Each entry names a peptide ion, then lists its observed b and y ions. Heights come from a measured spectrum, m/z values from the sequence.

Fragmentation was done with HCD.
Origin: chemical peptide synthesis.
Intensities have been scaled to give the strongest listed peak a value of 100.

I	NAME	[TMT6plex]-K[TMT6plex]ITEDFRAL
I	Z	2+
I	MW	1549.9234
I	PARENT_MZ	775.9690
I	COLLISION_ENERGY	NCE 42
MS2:
132.102 Th, 2 = y1;
203.139 Th, 3 = y2;
359.240 Th, 6 = y3;
465.805 Th, 3 = b4++;
506.309 Th, 100 = y4;
523.318 Th, 32 = b5++;
587.428 Th, 21 = b1;
596.853 Th, 4 = b6++;
621.336 Th, 6 = y5;
674.903 Th, 4 = b7++;
700.512 Th, 5 = b2;
710.422 Th, 1 = b8++;
801.560 Th, 3 = b3;
851.426 Th, 3 = y7;
930.602 Th, 4 = b4;
964.510 Th, 3 = y8;
1045.629 Th, 22 = b5;
1192.698 Th, 2 = b6

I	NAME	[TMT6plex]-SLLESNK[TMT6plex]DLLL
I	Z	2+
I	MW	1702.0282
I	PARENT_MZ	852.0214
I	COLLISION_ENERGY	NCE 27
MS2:
317.202 Th, 8 = b1;
430.286 Th, 10 = b2;
543.370 Th, 11 = b3;
615.877 Th, 11 = b7++;
672.413 Th, 14 = b4;
673.390 Th, 76 = b8++;
729.932 Th, 47 = b9++;
759.445 Th, 2 = b5;
786.474 Th, 100 = b10++;
873.488 Th, 2 = b6;
944.598 Th, 3 = y6;
1031.630 Th, 9 = y7;
1160.672 Th, 7 = y8;
1273.756 Th, 3 = y9;
1386.841 Th, 2 = y10

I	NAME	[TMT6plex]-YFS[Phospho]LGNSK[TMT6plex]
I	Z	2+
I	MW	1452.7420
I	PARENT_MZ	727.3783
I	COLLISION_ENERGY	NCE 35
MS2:
376.276 Th, 70 = y1;
393.234 Th, 100 = b1;
463.308 Th, 28 = y2;
540.302 Th, 46 = b2;
577.351 Th, 20 = y3;
634.372 Th, 58 = y4;
747.456 Th, 44 = y5

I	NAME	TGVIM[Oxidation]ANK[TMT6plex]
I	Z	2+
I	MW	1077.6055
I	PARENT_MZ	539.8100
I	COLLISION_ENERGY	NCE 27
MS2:
159.076 Th, 7 = b2;
258.145 Th, 73 = b3;
354.699 Th, 29 = y4++;
371.229 Th, 26 = b4;
376.276 Th, 23 = y1;
411.241 Th, 99 = y5++;
460.775 Th, 11 = y6++;
489.286 Th, 3 = y7++;
490.319 Th, 56 = y2;
518.264 Th, 18 = b5;
561.356 Th, 100 = y3;
589.301 Th, 9 = b6;
703.344 Th, 2 = b7;
708.391 Th, 96 = y4;
821.475 Th, 18 = y5

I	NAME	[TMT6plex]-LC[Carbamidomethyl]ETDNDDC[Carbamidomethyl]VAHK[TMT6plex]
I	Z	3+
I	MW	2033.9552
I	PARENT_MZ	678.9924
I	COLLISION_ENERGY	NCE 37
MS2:
257.171 Th, 57 = y2++;
292.690 Th, 22 = y3++;
342.224 Th, 5 = y4++;
343.254 Th, 21 = b1;
376.276 Th, 100 = y1;
422.239 Th, 9 = y5++;
479.753 Th, 6 = y6++;
503.285 Th, 23 = b2;
513.335 Th, 80 = y2;
584.372 Th, 85 = y3;
632.328 Th, 35 = b3;
683.440 Th, 18 = y4;
733.375 Th, 26 = b4;
830.351 Th, 15 = b12++;
843.471 Th, 9 = y5;
848.402 Th, 38 = b5;
958.498 Th, 5 = y6;
962.445 Th, 11 = b6;
1077.472 Th, 18 = b7;
1192.499 Th, 49 = b8;
1352.530 Th, 14 = b9;
1451.598 Th, 4 = b10;
1522.635 Th, 5 = b11

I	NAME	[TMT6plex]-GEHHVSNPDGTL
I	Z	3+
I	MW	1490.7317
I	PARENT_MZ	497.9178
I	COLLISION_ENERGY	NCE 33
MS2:
132.102 Th, 54 = y1;
233.150 Th, 13 = y2;
345.680 Th, 55 = b4++;
395.214 Th, 44 = b5++;
416.234 Th, 11 = b2;
438.730 Th, 12 = b6++;
495.751 Th, 100 = b7++;
544.278 Th, 11 = b8++;
553.293 Th, 53 = b3;
601.791 Th, 42 = b9++;
616.294 Th, 7 = y6;
630.302 Th, 44 = b10++;
680.826 Th, 5 = b11++;
690.352 Th, 18 = b4;
789.421 Th, 17 = b5;
876.453 Th, 3 = b6;
990.495 Th, 10 = b7

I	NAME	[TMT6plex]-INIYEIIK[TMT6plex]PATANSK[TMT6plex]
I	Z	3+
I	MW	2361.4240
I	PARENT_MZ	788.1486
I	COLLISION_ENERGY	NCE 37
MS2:
343.254 Th, 31 = b1;
376.276 Th, 14 = y1;
457.297 Th, 29 = b2;
459.266 Th, 3 = y7++;
463.308 Th, 13 = y2;
570.381 Th, 23 = b3;
577.351 Th, 14 = y3;
637.895 Th, 26 = y8++;
648.388 Th, 14 = y4;
694.437 Th, 13 = y9++;
723.460 Th, 80 = b8++;
733.445 Th, 14 = b4;
749.435 Th, 17 = y5;
750.979 Th, 13 = y10++;
771.987 Th, 2 = b9++;
807.505 Th, 9 = b10++;
815.501 Th, 8 = y11++;
820.473 Th, 9 = y6;
858.029 Th, 5 = b11++;
862.487 Th, 35 = b5;
893.548 Th, 3 = b12++;
897.032 Th, 15 = y12++;
917.525 Th, 100 = y7;
950.569 Th, 5 = b13++;
953.574 Th, 5 = y13++;
975.571 Th, 23 = b6;
994.085 Th, 2 = b14++;
1010.596 Th, 14 = y14++;
1088.655 Th, 16 = b7;
1274.783 Th, 8 = y8;
1387.867 Th, 3 = y9;
1445.913 Th, 3 = b8;
1500.951 Th, 1 = y10;
1629.994 Th, 1 = y11

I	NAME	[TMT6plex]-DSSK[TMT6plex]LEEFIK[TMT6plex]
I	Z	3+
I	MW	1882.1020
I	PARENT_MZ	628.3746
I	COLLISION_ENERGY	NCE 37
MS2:
345.197 Th, 44 = b1;
376.276 Th, 100 = y1;
432.229 Th, 10 = b2;
438.763 Th, 34 = b4++;
489.360 Th, 42 = y2;
495.305 Th, 28 = b5++;
519.261 Th, 8 = b3;
559.827 Th, 65 = b6++;
624.348 Th, 91 = b7++;
636.428 Th, 47 = y3;
682.931 Th, 7 = y7++;
697.882 Th, 80 = b8++;
726.447 Th, 18 = y8++;
754.424 Th, 32 = b9++;
765.471 Th, 39 = y4;
769.963 Th, 66 = y9++;
894.513 Th, 21 = y5;
1007.597 Th, 14 = y6;
1247.688 Th, 6 = b7